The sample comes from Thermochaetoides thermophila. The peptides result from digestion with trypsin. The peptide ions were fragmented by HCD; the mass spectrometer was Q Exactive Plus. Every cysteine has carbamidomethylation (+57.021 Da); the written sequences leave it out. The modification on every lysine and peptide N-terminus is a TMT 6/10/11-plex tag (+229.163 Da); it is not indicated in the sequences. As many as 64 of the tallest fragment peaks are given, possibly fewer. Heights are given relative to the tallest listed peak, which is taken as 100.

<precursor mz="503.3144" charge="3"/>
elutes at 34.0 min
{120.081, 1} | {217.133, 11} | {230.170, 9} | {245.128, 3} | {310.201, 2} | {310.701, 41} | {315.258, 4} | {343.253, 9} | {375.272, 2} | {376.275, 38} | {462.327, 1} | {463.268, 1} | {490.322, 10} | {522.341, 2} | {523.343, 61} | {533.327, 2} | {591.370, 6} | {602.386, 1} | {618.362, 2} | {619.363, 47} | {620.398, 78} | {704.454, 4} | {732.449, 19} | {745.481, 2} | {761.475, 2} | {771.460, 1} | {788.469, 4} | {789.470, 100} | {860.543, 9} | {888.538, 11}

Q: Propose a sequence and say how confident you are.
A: LFELGVPFK (99%)

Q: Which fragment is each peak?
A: {"789.470": "b5", "620.398": "y3", "523.343": "y2", "619.363": "b3", "310.701": "y3²⁺", "376.275": "y1", "732.449": "b4", "888.538": "b6", "217.133": "internal PF-CO", "490.322": "b2", "343.253": "b1", "230.170": "intact tag", "860.543": "a6", "591.370": "a3", "704.454": "a4", "315.258": "a1", "245.128": "internal PF", "761.475": "a5", "462.327": "a2", "120.081": "immonium F", "602.386": "y3-H2O", "771.460": "b5-H2O"}

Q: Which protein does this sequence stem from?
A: Peroxidase (CTHT_0054130, G0SBM7, Chaetomium thermophilum), residues 334 to 342.

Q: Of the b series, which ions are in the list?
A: b1, b2, b3, b4, b5 and b6.

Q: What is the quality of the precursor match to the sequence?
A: From the calculated m/z, 503.3145, an error of -0.1 ppm follows.